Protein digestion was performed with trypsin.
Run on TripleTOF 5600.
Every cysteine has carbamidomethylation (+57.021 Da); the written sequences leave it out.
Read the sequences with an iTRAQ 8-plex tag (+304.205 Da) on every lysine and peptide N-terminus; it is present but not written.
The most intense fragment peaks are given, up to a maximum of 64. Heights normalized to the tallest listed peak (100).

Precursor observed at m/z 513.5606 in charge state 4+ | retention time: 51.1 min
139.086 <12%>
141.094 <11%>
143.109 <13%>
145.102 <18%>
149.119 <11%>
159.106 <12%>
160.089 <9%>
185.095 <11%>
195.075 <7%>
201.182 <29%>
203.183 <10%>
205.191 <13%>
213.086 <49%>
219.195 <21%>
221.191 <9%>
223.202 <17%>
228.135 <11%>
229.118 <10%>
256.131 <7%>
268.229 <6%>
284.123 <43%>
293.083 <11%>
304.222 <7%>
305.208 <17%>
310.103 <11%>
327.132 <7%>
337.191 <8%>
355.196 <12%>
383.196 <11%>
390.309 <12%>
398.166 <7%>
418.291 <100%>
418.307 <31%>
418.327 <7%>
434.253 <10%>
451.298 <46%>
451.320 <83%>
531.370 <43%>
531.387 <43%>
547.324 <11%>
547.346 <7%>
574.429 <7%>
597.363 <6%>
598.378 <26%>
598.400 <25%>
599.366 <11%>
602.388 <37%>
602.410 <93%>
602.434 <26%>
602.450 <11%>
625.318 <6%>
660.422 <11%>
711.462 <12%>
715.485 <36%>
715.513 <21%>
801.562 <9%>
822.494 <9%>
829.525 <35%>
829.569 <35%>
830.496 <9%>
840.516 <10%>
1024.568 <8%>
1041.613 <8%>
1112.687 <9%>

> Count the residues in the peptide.
Residues: 13.

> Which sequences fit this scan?
LLALNPDAVELFK
Estimated confidence: confident

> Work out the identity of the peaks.
284.123 = int PDA, 305.208 = whole tag, 418.291 = b1, 451.320 = y1, 531.370 = b2, 598.378 = y2, 602.410 = b3, 711.462 = y3, 715.485 = b4, 822.494 = y4-H2O, 829.525 = b5, 840.516 = y4, 1024.568 = b7-NH3, 1041.613 = b7

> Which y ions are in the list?
y1, y2, y3 and y4.

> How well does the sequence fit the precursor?
Theoretical m/z = 513.5645, thus error = -7.5 ppm.